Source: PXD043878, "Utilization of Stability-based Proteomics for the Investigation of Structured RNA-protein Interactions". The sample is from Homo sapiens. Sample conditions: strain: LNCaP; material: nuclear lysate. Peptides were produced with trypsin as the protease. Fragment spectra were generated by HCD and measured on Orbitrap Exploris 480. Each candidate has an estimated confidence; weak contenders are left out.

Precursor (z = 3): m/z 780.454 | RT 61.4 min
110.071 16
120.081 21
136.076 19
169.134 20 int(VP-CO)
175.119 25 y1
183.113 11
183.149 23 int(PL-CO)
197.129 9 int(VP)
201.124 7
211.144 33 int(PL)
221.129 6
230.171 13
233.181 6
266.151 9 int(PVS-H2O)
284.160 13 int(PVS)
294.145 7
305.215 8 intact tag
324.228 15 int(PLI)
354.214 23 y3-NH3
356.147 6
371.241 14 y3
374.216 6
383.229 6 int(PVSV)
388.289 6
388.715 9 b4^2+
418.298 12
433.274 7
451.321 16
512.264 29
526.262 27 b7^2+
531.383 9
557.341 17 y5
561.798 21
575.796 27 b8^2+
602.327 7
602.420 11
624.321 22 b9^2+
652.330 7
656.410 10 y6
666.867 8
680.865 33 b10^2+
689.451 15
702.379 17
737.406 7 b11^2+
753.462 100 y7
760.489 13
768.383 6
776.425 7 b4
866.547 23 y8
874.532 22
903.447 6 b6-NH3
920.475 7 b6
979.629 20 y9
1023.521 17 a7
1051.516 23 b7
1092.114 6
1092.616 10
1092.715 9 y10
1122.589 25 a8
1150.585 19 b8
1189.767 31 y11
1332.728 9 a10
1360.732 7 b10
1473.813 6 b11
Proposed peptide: (+304.21)-AREDSGMVPLIIPVSVPVR, almost certain, 99%
Formula: C98[13C]7H180N26[15N]2O29S; Theoretical neutral mass: 2338.3367 Da; Backbone bonds with an ion: 12 of 18; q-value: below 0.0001; From protein: Mitotic deacetylase-associated SANT domain protein (MIDEAS, Q6PJG2); Position in protein: 516-534; Protein's organism: Homo sapiens; Residues whose order the peaks leave open: A1-D4, S5-G6, S15-V16, P17-V18